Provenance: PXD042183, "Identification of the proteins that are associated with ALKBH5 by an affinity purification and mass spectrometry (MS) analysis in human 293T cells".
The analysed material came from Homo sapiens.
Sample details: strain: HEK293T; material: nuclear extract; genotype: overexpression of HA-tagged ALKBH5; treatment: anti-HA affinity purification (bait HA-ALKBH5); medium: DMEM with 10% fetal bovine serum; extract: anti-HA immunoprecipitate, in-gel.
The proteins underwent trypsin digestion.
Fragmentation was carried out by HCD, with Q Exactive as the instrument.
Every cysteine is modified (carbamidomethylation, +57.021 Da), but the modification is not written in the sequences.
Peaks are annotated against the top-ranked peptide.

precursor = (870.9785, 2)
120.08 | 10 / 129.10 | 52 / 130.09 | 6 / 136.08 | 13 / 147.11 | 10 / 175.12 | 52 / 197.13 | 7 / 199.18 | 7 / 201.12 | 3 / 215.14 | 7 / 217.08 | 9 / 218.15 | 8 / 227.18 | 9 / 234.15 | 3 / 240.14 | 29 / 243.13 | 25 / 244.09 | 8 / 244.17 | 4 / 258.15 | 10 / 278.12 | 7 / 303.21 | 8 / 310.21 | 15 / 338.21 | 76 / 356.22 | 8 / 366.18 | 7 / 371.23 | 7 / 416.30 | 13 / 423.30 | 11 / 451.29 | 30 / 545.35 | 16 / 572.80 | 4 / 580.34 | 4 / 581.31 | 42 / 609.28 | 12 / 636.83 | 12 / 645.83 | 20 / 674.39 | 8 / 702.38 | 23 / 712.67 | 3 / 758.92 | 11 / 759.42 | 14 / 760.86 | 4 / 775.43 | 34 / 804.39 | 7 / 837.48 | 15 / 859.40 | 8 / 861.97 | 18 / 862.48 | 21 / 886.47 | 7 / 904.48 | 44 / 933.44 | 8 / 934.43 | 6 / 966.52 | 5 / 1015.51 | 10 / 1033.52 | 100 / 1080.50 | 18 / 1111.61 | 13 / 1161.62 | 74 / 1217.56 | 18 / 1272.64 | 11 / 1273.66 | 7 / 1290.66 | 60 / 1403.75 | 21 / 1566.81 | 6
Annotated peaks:
m/z 1033.52: y8
m/z 338.21: b3
m/z 1161.62: y9
m/z 1290.66: y10
m/z 175.12: y1
m/z 904.48: y7
m/z 581.31: y9(2+)
m/z 775.43: y6
m/z 451.29: b4
m/z 240.14: internal-EK-H2O
m/z 243.13: internal-LE
m/z 702.38: y11(2+)
m/z 1403.75: y11
m/z 645.83: y10(2+)
m/z 861.97: precursor-H2O(2+)
m/z 545.35: y4
m/z 310.21: a3
m/z 837.48: b7
m/z 759.42: y12(2+) iso1
m/z 416.30: y3
m/z 636.83: y10-H2O(2+)
m/z 758.92: y12(2+)
m/z 423.30: a4
m/z 1272.64: y10-H2O
m/z 1015.51: y8-H2O
m/z 258.15: internal-EK
m/z 227.18: internal-II
m/z 356.22: internal-ILE
m/z 303.21: y2
m/z 674.39: y5
m/z 199.18: internal-II-CO
m/z 197.13: a2
m/z 371.23: internal-LEK
m/z 886.47: y7-H2O
m/z 215.14: internal-LE-CO
m/z 966.52: b8
m/z 580.34: b5
m/z 572.80: y9-NH3(2+)
Leading candidate: (pyro)-QIILEKEETEELKR
Conf.: confident
Modifications: cyclisation to pyroglutamate on the N-terminus | Chemical formula: C76H129N19O27 | Theoretical neutral mass: 1739.9305 Da | Precursor error: +6.8 ppm | Share of listed intensity explained: 76% | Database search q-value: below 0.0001 | Taxon: Homo sapiens | Observed mass: 1739.942 Da | Order not fixed by the main ion series: Q1-I2
Probable co-eluting peptide: GYGFVHFETQEAAER, 2+, precursor 870.91. Ions: b3 278.12, y7 804.39, y9 1080.50, y10 1217.56